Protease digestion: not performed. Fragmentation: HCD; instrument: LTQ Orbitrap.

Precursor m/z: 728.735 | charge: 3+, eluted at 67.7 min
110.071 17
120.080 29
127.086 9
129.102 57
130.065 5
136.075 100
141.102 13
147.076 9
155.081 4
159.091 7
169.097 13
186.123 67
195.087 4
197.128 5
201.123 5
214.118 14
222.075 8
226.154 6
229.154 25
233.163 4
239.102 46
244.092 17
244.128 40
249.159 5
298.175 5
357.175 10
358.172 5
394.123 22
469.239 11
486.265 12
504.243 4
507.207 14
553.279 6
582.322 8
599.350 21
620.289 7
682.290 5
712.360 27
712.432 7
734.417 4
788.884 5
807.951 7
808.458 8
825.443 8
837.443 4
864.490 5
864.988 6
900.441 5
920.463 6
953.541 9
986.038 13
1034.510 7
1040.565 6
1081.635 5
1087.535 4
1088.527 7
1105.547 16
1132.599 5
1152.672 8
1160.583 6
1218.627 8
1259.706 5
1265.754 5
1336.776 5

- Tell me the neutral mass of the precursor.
  It comes to 2183.183 Da, via (m/z − 1.00728) × 3.

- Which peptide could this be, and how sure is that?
  NVNEIFMAIAKKLPKNEPQ
Reliability: near certain

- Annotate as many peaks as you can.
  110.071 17 none
120.080 29 immonium F
127.086 9 none
129.102 57 none
130.065 5 none
136.075 100 none
141.102 13 none
147.076 9 y1
155.081 4 none
159.091 7 none
169.097 13 none
186.123 67 a2
195.087 4 none
197.128 5 none
201.123 5 none
214.118 14 b2
222.075 8 none
226.154 6 none
229.154 25 none
233.163 4 none
239.102 46 none
244.092 17 none
244.128 40 y2
249.159 5 none
298.175 5 none
357.175 10 NEI internal
358.172 5 none
394.123 22 none
469.239 11 PKNE internal
486.265 12 none
504.243 4 NEIF internal
507.207 14 none
553.279 6 none
582.322 8 none
599.350 21 none
620.289 7 none
682.290 5 none
712.360 27 y6
712.432 7 none
734.417 4 y13 2+
788.884 5 none
807.951 7 y14 2+
808.458 8 y14 2+ 13C
825.443 8 y7
837.443 4 none
864.490 5 y15 2+
864.988 6 y15 2+ 13C
900.441 5 none
920.463 6 none
953.541 9 y8
986.038 13 y17 2+
1034.510 7 none
1040.565 6 none
1081.635 5 y9
1087.535 4 none
1088.527 7 none
1105.547 16 none
1132.599 5 none
1152.672 8 y10
1160.583 6 none
1218.627 8 none
1259.706 5 none
1265.754 5 y11
1336.776 5 y12
Further peaks fit a co-eluting peptide: DDYLLKTANAIYG, 2+, precursor 728.87. Ions: y2 239.102, b3 394.123, b4 507.207, b5 620.289, y8 837.443, b8 920.463, b9 1034.510, b10 1105.547, b11 1218.627